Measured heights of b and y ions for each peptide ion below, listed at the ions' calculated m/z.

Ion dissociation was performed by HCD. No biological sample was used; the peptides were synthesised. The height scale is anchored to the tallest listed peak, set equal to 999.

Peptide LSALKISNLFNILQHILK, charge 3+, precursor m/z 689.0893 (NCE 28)
[147.11,500] "y1"
[201.12,437] "b2"
[260.20,312] "y2"
[272.16,250] "b3"
[373.28,62] "y3"
[376.24,62] "y6^2+"
[385.24,125] "b4"
[489.81,125] "y8^2+"
[510.34,312] "y4"
[563.34,250] "y9^2+"
[601.35,250] "b11^2+"
[638.40,437] "y5"
[657.89,125] "b12^2+"
[720.42,62] "y12^2+"
[751.48,999] "y6"
[776.96,125] "y13^2+"
[827.50,624] "b8"
[841.01,375] "y14^2+"
[864.57,500] "y7"
[933.07,375] "y16^2+"
[940.58,999] "b9"
[960.08,125] "b17^2+"
[978.61,999] "y8"
[1125.68,312] "y9"
[1201.69,250] "b11"

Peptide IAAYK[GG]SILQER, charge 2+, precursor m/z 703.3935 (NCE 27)
[175.12,80] "y1"
[185.13,260] "b2"
[256.17,250] "b3"
[304.16,130] "y2"
[419.23,60] "b4"
[432.22,280] "y3"
[494.28,190] "y7^2+"
[545.30,320] "y4"
[575.81,599] "y8^2+"
[611.33,739] "y9^2+"
[646.85,390] "y10^2+"
[658.39,180] "y5"
[661.37,210] "b5"
[745.42,999] "y6"
[748.40,60] "b6"
[861.48,80] "b7"
[974.57,80] "b8"
[987.56,470] "y7"
[1102.63,40] "b9"
[1150.62,230] "y8"
[1221.66,220] "y9"
[1231.67,30] "b10"
[1292.70,50] "y10"

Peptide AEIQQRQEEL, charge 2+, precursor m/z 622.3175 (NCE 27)
[132.10,180] "y1"
[201.09,949] "b2"
[261.14,90] "y2"
[314.17,230] "b3"
[390.19,20] "y3"
[427.73,70] "b7^2+"
[442.23,110] "b4"
[465.74,110] "y7^2+"
[492.25,250] "b8^2+"
[518.25,30] "y4"
[522.28,280] "y8^2+"
[556.77,300] "b9^2+"
[570.29,50] "b5"
[586.80,20] "y9^2+"
[674.35,350] "y5"
[726.39,210] "b6"
[802.41,749] "y6"
[854.45,210] "b7"
[930.46,999] "y7"
[983.49,559] "b8"
[1043.55,569] "y8"
[1112.53,210] "b9"
[1172.59,20] "y9"

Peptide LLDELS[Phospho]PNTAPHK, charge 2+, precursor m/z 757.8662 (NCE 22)
[147.11,120] "y1"
[227.18,240] "b2"
[342.20,270] "b3"
[381.22,999] "y3"
[452.26,300] "y4"
[471.24,360] "b4"
[584.33,200] "b5"
[587.27,90] "y10^2+"
[644.78,679] "y11^2+"
[701.32,150] "y12^2+"
[764.40,779] "y7"
[931.40,509] "y8"
[1044.49,260] "y9"
[1288.56,270] "y11"

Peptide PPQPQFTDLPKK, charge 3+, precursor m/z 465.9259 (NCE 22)
[243.18,375] "y4^2+"
[323.17,250] "b3"
[351.21,375] "y6^2+"
[372.26,624] "y3"
[424.75,250] "y7^2+"
[485.34,250] "y4"
[548.28,999] "b5"
[600.37,874] "y5"
[649.86,250] "y11^2+"
[695.35,500] "b6"
[701.42,749] "y6"
[848.49,500] "y7"
[911.43,500] "b8"

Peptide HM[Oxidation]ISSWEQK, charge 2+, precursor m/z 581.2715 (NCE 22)
[147.11,270] "y1"
[275.17,689] "y2"
[285.10,999] "b2"
[379.67,40] "b6^2+"
[398.19,230] "b3"
[404.21,80] "y3"
[444.19,110] "b7^2+"
[485.22,70] "b4"
[508.22,30] "b8^2+"
[512.74,450] "y8^2+"
[590.29,70] "y4"
[677.33,90] "y5"
[758.33,160] "b6"
[764.36,370] "y6"
[877.44,889] "y7"
[887.37,609] "b7"
[1015.43,260] "b8"
[1024.48,609] "y8"

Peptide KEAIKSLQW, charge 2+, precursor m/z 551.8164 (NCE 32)
[205.10,999] "y1"
[258.14,393] "b2"
[329.18,454] "b3"
[333.16,363] "y2"
[385.74,182] "b7^2+"
[442.27,848] "b4"
[446.24,61] "y3"
[449.77,272] "b8^2+"
[533.27,61] "y4"
[570.36,454] "b5"
[657.39,151] "b6"
[661.37,757] "y5"
[770.48,545] "b7"
[774.45,333] "y6"
[845.49,999] "y7"
[898.54,696] "b8"
[974.53,757] "y8"

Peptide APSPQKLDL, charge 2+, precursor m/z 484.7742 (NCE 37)
[132.10,300] "y1"
[169.10,949] "b2"
[247.13,290] "y2"
[256.13,240] "b3"
[357.21,999] "y6^2+"
[360.21,30] "y3"
[400.73,40] "y7^2+"
[481.24,30] "b5"
[488.31,799] "y4"
[609.34,50] "b6"
[616.37,200] "y5"
[713.42,829] "y6"
[722.42,30] "b7"
[800.45,300] "y7"
[837.45,40] "b8"
[897.50,30] "y8"

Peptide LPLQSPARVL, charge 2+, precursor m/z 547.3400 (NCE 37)
[132.10,60] "y1"
[211.14,500] "b2"
[278.18,40] "y5^2+"
[324.23,50] "b3"
[387.27,20] "y3"
[442.27,30] "y8^2+"
[452.29,40] "b4"
[458.31,30] "y4"
[481.79,20] "b9^2+"
[490.80,120] "y9^2+"
[539.32,10] "b5"
[555.36,529] "y5"
[642.39,829] "y6"
[770.45,999] "y7"
[883.54,729] "y8"
[980.59,200] "y9"

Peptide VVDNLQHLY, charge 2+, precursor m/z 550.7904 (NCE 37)
[182.08,100] "y1"
[199.14,500] "b2"
[295.17,130] "y2"
[314.17,110] "b3"
[428.21,40] "b4"
[432.22,999] "y3"
[541.30,40] "b5"
[560.28,120] "y4"
[669.36,10] "b6"
[673.37,80] "y5"
[787.41,100] "y6"
[806.42,20] "b7"
[902.44,300] "y7"
[1001.51,90] "y8"

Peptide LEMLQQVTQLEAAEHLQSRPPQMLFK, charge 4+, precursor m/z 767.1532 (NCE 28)
[147.11,216] "y1"
[243.13,999] "b2"
[294.18,81] "y2"
[374.17,378] "b3"
[487.26,81] "b4"
[538.31,27] "y4"
[561.30,27] "y14^3+"
[584.98,54] "y15^3+"
[615.32,81] "b5"
[665.69,54] "y17^3+"
[708.37,81] "y18^3+"
[736.05,54] "b19^3+"
[741.41,189] "y12^2+"
[742.06,216] "y19^3+"
[743.38,108] "b6"
[768.40,27] "b20^3+"
[775.08,81] "y20^3+"
[805.93,108] "y13^2+"
[817.77,54] "y21^3+"
[841.45,216] "y14^2+"
[842.44,189] "b7"
[843.44,81] "b22^3+"
[860.47,189] "y7"
[876.96,351] "y15^2+"
[898.15,27] "y23^3+"
[941.49,459] "y16^2+"
[943.49,81] "b8"
[998.03,324] "y17^2+"
[1062.06,135] "y18^2+"
[1103.60,54] "y9"
[1112.58,351] "y19^2+"
[1162.11,162] "y20^2+"
[1226.14,135] "y21^2+"
[1231.66,54] "y10"
[1481.80,27] "y12"

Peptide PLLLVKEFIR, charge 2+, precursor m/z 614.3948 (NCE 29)
[175.12,190] "y1"
[211.14,999] "b2"
[324.23,859] "b3"
[396.24,70] "y6^2+"
[435.27,150] "y3"
[437.31,430] "b4"
[452.78,150] "y7^2+"
[509.33,989] "y8^2+"
[536.38,150] "b5"
[564.31,270] "y4"
[565.87,320] "y9^2+"
[692.41,799] "y5"
[791.48,969] "y6"
[793.52,40] "b7"
[904.56,949] "y7"
[1017.65,769] "y8"
[1053.67,40] "b9"

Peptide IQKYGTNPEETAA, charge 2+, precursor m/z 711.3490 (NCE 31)
[161.09,410] "y2"
[242.15,999] "b2"
[262.14,370] "y3"
[370.24,150] "b3"
[391.18,110] "y4"
[516.26,320] "b9^2+"
[533.31,250] "b4"
[580.78,390] "b10^2+"
[617.28,699] "y6"
[631.31,300] "b11^2+"
[805.42,599] "b7"
[1031.52,200] "b9"
[1160.56,290] "b10"
[1180.55,509] "y11"
[1261.61,120] "b11"

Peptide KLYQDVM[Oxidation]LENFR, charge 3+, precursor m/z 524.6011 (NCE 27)
[175.12,60] "y1"
[242.19,50] "b2"
[267.16,30] "b4^2+"
[322.19,80] "y2"
[324.67,100] "b5^2+"
[339.68,70] "y5^2+"
[374.21,100] "b6^2+"
[405.25,70] "b3"
[413.20,250] "y6^2+"
[436.23,450] "y3"
[447.72,200] "b7^2+"
[462.73,80] "y7^2+"
[504.27,10] "b8^2+"
[520.25,20] "y8^2+"
[533.31,70] "b4"
[565.27,729] "y4"
[584.28,20] "y9^2+"
[648.34,849] "b5"
[665.81,20] "y10^2+"
[678.36,999] "y5"
[747.40,549] "b6"
[825.39,430] "y6"
[894.44,180] "b7"
[924.46,10] "y7"
[1007.52,40] "b8"
[1039.49,20] "y8"